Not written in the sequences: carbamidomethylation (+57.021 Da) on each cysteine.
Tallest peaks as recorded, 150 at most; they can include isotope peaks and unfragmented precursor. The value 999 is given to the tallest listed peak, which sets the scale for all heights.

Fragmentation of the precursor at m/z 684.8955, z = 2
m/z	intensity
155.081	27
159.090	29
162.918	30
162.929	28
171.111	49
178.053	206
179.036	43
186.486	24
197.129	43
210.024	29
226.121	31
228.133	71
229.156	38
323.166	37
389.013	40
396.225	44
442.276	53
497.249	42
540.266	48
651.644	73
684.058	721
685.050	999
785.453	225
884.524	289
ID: LGGASVVTLEGRPL
Posterior probability: 90%
Formula: C60H105N17O19; Precursor mass error: -0.6 ppm; Share of listed intensity explained: 23%; Backbone bonds with an ion: 6 of 13; Measured neutral mass: 1367.776 Da; Cleavage: one end was not made by the enzyme
Ion assignments: y2 (229.156) | y4 (442.276) | y7 (785.453) | y8 (884.524) | b2 (171.111) | b3 (228.133)

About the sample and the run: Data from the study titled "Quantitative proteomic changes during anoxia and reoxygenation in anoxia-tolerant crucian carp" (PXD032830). The study asks how the proteome of the anoxia-tolerant crucian carp responds to anoxia and reoxygenation. Brain, heart and liver from fish kept in normoxia, five days of anoxia, or five days of anoxia plus one day of reoxygenation (six fish per group) were analysed by label-free proteomics. Sample details: organism: Carassius carassius. Proteins were cut into peptides with trypsin. For these measurements the instrument was Q Exactive.